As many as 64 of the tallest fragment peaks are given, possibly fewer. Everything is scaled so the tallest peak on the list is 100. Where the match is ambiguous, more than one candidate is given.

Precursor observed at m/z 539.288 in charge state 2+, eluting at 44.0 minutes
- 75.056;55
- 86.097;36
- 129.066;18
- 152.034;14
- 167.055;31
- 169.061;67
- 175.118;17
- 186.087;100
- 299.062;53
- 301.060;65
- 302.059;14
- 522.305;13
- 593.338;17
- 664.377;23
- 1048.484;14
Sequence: GQIDAAALYR (99%)
Calculated mass: 1076.5615 Da; Matched intensity: 51%; Backbone bonds with an ion: 5 of 9; From protein: Histidine ammonia-lyase (hutH, A6T6L1); Taxon: Klebsiella pneumoniae; Residues whose order the peaks leave open: G1-Q2, I3-D4, A7-Y9
Labelled peaks: y1 (175.118) | y4 (522.305) | y5 (593.338) | y6 (664.377) | b2 (186.087) | b2-NH3 (169.061) | immonium L/I (86.097)

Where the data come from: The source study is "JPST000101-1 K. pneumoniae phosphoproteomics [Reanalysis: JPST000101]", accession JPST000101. The material is from Klebsiella pneumoniae. Experimental condition: extract: phosphopeptide enrichment. The proteins were cleaved with trypsin. The instrument used was TripleTOF 5600.